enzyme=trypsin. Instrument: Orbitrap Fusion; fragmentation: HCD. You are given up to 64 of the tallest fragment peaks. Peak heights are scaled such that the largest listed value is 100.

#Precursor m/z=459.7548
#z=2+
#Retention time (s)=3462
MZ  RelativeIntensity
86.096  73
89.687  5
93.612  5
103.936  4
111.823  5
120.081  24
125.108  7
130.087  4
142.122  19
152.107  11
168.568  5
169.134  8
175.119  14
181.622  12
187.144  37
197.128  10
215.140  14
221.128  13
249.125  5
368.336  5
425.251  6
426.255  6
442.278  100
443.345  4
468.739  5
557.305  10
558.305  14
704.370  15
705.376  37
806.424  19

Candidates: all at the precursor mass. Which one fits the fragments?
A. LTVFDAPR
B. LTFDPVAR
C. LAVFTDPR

Candidate B. Matching the b and y ions to the spectrum gives 3 for A, 5 for B and 1 for C.

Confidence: 0.95
Fragment ions: Imm-L/I (86.096), Imm-F (120.081), y1 (175.119), a2 (187.144), b2-H2O (197.128), b2 (215.140), int(TF-CO) (221.128), int(TF) (249.125), y4-NH3 (425.251), y4 (442.278), y5 (557.305), y6 (704.370)